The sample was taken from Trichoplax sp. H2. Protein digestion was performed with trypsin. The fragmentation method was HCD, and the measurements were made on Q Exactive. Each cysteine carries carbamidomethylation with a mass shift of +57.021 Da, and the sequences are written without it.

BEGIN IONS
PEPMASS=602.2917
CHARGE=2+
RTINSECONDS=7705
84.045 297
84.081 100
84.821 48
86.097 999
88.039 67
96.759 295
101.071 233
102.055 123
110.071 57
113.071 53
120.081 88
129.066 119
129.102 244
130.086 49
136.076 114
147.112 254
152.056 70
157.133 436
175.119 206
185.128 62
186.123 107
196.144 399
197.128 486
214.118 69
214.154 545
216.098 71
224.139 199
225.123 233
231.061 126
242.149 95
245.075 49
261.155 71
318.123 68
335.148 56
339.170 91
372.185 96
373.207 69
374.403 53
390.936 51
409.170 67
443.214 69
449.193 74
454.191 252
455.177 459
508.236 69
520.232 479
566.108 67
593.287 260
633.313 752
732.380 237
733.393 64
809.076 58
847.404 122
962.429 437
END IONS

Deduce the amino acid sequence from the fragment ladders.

With a charge of 2+, the precursor at m/z 602.2917 amounts to 1202.569 Da as a neutral molecule.

y ions in order from the C-terminus, measured from water plus a proton (19.018):
y1 175.119: +156.101 = R
y2 335.148: +160.029 = C(+57.02)
y3 449.193: +114.045 = N
y4 520.232: +71.039 = A
y5 633.313: +113.081 = L/I
y6 732.380: +99.067 = V
y7 847.404: +115.024 = D
y8 962.429: +115.025 = D
Between the last y ion and the whole peptide (MH+): 241.15 = maybe L/I + Q; order not shown

Combined: [gap 241.15]DDVLANCR. These steps give only the mass of each gap. Read L as L or I.

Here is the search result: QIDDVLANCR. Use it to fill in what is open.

QI accounts for the 241.15 gap (calc. 241.143).
Total: 1202.571 Da calculated, 1202.569 Da from the precursor.

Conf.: secure
Assigned peaks:
y1	175.119
y2	335.148
y3	449.193
y4	520.232
y5	633.313
y6	732.380
y7	847.404
y8	962.429
b2	242.149
y2-NH3	318.123
b2-H2O	224.139
b2-NH3	225.123
b3-H2O	339.170
b4-H2O	454.191
b4-NH3	455.177
a1	101.071
a2	214.154
parent-H2O++	593.287
int(LA-CO)	157.133
int(LA)	185.128
int(DD)	231.061
int(IDDV)	443.214
imm Q-NH3	84.045
imm L/I	86.097
imm D	88.039